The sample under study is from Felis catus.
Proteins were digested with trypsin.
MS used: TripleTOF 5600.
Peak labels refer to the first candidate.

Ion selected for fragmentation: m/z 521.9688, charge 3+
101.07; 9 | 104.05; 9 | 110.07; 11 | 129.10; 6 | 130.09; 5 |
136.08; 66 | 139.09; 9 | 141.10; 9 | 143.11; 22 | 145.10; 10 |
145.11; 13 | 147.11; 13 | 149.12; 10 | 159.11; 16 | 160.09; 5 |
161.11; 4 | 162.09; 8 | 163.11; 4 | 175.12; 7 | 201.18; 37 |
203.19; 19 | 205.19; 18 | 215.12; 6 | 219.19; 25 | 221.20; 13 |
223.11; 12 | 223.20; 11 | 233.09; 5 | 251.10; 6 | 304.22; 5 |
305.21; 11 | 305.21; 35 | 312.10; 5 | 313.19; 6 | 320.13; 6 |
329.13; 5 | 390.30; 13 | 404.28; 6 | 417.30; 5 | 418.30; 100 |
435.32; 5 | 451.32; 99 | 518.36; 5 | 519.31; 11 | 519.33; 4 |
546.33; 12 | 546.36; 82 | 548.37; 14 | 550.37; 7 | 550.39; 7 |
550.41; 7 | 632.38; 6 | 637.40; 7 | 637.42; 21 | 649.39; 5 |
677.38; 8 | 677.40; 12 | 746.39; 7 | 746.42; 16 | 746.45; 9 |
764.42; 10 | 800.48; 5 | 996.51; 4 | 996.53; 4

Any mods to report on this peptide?
Yes. To report: an iTRAQ 8-plex tag on the N-terminus and an iTRAQ 8-plex tag on K8.

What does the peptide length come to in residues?
8 residues long.

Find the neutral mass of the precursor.
1562.885 Da = 3 × (m/z − 1.00728).

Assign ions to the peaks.
451.32 -> y1; 550.39 -> y2; 637.42 -> y3; 800.48 -> y4; 418.30 -> b1; 546.36 -> b2; 677.40 -> b3; 764.42 -> b4; 746.42 -> b4-H2O; 996.51 -> b6-H2O; 390.30 -> a1; 518.36 -> a2; 649.39 -> a3; 223.11 -> int(SY-CO); 233.09 -> int(SY-H2O); 251.10 -> int(SY); 101.07 -> immonium Q; 104.05 -> immonium M; 136.08 -> immonium Y

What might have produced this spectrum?
(itraq8)-IQMSYSVK(itraq8)
Match confidence: confident

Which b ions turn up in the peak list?
b1, b2, b3 and b4.

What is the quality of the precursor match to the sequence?
That is an error of -6.8 ppm, since the calculated m/z is 521.9723.

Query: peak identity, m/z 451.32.
m/z 451.32 = y1; the last residue (K), charge 1+.

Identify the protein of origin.
Transmembrane 9 superfamily member (TM9SF3, A0ABI7WYQ7), residues 161 to 168.